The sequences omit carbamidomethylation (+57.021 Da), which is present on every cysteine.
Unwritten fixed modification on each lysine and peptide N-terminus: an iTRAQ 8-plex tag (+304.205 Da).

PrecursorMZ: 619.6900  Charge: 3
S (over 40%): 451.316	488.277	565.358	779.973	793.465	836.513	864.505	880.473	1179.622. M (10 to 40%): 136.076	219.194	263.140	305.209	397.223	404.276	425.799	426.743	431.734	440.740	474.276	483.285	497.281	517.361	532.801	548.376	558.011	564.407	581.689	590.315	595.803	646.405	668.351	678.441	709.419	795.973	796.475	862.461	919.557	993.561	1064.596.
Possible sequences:
  VIEM[Oxidation]SLADLNK | very high
Modified residues: oxidation on M4 | Calculated mass: 1856.0539 Da | Precursor mass error: -3.1 ppm | Explained intensity: 50% | Bonds covered: 9 of 10 | Protein match: Small ribosomal subunit protein eS1 (PHATRDRAFT_17545, B7FPM3) | Taxon: Phaeodactylum tricornutum | Neutral mass: 1856.048 Da
Peak annotations:
mz,ion
305.209,whole tag
404.276,b1
451.316,y1
517.361,b2
565.358,y2
646.405,b3
678.441,y3
793.465,y4
862.461,b5-H2O
864.505,y5
880.473,b5
993.561,b6
1064.596,b7
1179.622,b8

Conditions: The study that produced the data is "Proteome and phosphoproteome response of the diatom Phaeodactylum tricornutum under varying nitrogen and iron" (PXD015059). Source organism: Phaeodactylum tricornutum. Sample details: material: cells. The proteins underwent trypsin digestion. Acquisition instrument: LTQ Orbitrap Velos.